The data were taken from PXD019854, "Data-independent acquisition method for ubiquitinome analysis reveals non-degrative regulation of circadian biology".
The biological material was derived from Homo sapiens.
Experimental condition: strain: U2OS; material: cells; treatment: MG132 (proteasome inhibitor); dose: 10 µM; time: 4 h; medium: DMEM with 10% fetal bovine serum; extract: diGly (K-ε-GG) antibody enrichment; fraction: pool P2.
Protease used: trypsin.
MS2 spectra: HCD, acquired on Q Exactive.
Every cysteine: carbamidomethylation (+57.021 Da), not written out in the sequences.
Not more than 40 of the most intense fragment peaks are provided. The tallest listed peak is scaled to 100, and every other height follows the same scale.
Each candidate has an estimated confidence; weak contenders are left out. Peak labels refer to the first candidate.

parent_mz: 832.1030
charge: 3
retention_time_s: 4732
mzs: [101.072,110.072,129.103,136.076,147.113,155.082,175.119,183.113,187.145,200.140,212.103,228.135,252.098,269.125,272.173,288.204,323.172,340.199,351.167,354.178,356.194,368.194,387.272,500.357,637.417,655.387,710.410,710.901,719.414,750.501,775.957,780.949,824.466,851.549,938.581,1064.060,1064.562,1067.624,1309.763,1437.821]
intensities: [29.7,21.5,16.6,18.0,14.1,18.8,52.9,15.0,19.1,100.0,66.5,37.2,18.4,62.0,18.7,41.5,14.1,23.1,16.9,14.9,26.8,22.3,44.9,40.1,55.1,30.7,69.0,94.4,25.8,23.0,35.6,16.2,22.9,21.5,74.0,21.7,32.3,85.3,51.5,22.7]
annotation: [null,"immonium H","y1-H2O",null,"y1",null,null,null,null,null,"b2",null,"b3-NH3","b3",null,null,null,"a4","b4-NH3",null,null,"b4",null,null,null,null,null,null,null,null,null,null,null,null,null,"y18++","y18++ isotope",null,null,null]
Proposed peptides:
* NPGVPSVVK[+114.0429]FHPFTPCIAVADK, low, 60%
Neutral mass: 2493.287 Da